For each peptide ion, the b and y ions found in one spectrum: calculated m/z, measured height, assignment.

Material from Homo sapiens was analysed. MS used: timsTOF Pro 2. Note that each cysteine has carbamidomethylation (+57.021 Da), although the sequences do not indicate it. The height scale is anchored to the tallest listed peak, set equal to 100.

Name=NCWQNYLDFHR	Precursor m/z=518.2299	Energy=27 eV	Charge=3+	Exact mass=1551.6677
275.081|70 "b2"
312.178|54 "y2"
459.246|100 "y3"
461.160|9 "b3"
482.735|22 "y7 2+"
546.765|9 "y8 2+"
574.273|87 "y4"
589.219|9 "b4"
687.357|37 "y5"
703.262|20 "b5"
850.421|43 "y6"
866.325|18 "b6"
964.464|46 "y7"
1092.522|9 "y8"
END

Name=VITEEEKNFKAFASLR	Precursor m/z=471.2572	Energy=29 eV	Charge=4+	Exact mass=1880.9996
288.203|45 "y2"
297.174|20 "y5 2+"
375.235|53 "y3"
446.272|22 "y4"
593.341|49 "y5"
655.864|100 "y11 2+"
664.378|98 "y6"
939.541|27 "y8"
1053.584|75 "y9"
END

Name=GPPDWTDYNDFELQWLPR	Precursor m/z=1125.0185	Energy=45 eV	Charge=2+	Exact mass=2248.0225
272.172|39 "y2"
385.256|50 "y3"
553.241|36 "b5"
571.335|64 "y4"
654.288|74 "b6"
699.394|100 "y5"
769.315|16 "b7"
932.378|34 "b8"
1046.421|34 "b9"
1317.659|14 "y10"
1437.559|50 "b12"
1480.722|80 "y11"
1550.643|49 "b13"
END

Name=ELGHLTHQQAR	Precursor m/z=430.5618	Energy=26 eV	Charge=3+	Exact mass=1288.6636
374.215|32 "y3"
427.236|93 "y7 2+"
502.273|68 "y4"
639.332|100 "y5"
740.380|24 "y6"
END

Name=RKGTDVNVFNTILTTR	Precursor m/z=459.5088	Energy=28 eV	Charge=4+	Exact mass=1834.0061
342.225|20 "b3"
377.214|31 "y3"
386.209|68 "b7 2+"
435.743|33 "b8 2+"
490.298|100 "y4"
558.299|46 "b5"
603.382|35 "y5"
639.364|24 "y11 2+"
657.368|25 "b6"
704.430|10 "y6"
771.411|64 "b7"
818.473|20 "y7"
870.479|19 "b8"
1017.548|21 "b9"
END

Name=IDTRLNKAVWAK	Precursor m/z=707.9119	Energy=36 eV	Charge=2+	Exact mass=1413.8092
404.229|71 "y3"
503.298|82 "y4"
574.335|41 "y5"
841.489|20 "b7"
912.526|45 "b8"
1011.595|100 "b9"
1197.674|45 "b10"
1268.711|45 "b11"
END

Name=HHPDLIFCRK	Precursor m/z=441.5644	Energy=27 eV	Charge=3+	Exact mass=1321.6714
275.125|100 "b2"
303.214|32 "y2"
463.245|95 "y3"
487.205|32 "b4"
524.784|29 "y8 2+"
610.313|53 "y4"
723.397|53 "y5"
END

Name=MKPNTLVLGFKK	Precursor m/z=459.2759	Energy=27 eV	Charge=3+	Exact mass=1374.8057
260.143|9 "b2"
275.208|28 "y2"
343.189|9 "b6 2+"
422.276|47 "y3"
479.298|74 "y4"
510.316|21 "y9 2+"
558.842|18 "y10 2+"
572.286|78 "b5"
592.382|100 "y5"
685.370|9 "b6"
691.450|73 "y6"
784.439|18 "b7"
804.534|9 "y7"
905.582|20 "y8"
1019.625|27 "y9"
END

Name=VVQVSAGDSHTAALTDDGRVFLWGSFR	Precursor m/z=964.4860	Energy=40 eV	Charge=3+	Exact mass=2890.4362
327.203|84 "b3"
426.271|25 "b4"
513.303|40 "b5"
584.340|55 "b6"
612.835|95 "y10 2+"
670.349|85 "y11 2+"
727.862|69 "y12 2+"
756.389|38 "b8"
905.965|80 "y16 2+"
940.958|47 "b19 2+"
956.489|44 "y17 2+"
990.493|89 "b20 2+"
1025.019|100 "y18 2+"
1068.535|38 "y19 2+"
1081.527|84 "b11"
1126.048|96 "y20 2+"
1154.559|60 "y21 2+"
1190.078|80 "y22 2+"
1213.609|38 "b23 2+"
1233.594|69 "y23 2+"
1283.128|47 "y24 2+"
1285.635|49 "b25 2+"
1339.691|42 "y11"
1347.157|42 "y25 2+"
1552.760|18 "b16"
1667.787|36 "b17"
END

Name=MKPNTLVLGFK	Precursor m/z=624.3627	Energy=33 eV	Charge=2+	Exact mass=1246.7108
260.143|100 "b2"
351.203|69 "y3"
464.287|76 "y4"
563.355|19 "y5"
676.439|74 "y6"
777.487|89 "y7"
784.439|16 "b7"
891.530|16 "y8"
988.583|82 "y9"
END

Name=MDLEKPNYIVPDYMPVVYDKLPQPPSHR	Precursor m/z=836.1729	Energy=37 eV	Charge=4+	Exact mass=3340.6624
312.178|32 "y2"
360.159|51 "b3"
399.210|25 "y3"
409.717|44 "y7 2+"
466.259|36 "y8 2+"
489.201|61 "b4"
496.231|51 "b8 2+"
496.263|38 "y4"
530.307|44 "y9 2+"
552.773|54 "b9 2+"
587.820|50 "y10 2+"
593.315|61 "y5"
617.296|33 "b5"
669.352|72 "y11 2+"
714.349|100 "b6"
718.886|11 "y12 2+"
721.374|35 "y6"
816.946|58 "y14 2+"
818.427|52 "y7"
828.392|73 "b7"
882.467|12 "y15 2+"
931.511|11 "y8"
953.460|22 "b16 2+"
963.998|25 "y16 2+"
991.455|59 "b8"
1021.512|42 "y17 2+"
1059.606|10 "y9"
1070.038|43 "y18 2+"
1104.539|37 "b9"
1119.572|22 "y19 2+"
1174.633|23 "y10"
1203.608|14 "b10"
1423.711|22 "b24 2+"
1578.751|27 "b13"
1632.886|41 "y14"
END

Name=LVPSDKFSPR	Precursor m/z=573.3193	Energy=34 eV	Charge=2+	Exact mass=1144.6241
272.172|18 "y2"
359.204|21 "y3"
506.272|39 "y4"
634.367|44 "y5"
749.394|44 "y6"
836.426|58 "y7"
933.479|100 "y8"
END